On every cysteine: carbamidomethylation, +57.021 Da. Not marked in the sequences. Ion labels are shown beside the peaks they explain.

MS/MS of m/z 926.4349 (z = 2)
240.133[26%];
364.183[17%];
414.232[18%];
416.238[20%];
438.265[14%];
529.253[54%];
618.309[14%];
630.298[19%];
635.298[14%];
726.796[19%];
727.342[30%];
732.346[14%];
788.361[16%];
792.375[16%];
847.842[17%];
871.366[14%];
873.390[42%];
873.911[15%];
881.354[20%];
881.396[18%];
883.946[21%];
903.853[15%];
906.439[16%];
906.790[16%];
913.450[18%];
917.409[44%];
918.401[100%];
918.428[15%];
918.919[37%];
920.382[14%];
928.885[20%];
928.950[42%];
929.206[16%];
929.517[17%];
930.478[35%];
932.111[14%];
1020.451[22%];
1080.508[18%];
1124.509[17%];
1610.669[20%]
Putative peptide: no confident match
Observed mass: 1850.855 Da

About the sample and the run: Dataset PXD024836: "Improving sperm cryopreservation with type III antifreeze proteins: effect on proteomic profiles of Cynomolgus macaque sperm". Experimental condition: organism: Macaca fascicularis; material: sperm. enzyme=trypsin. The spectra were recorded on timsTOF Pro.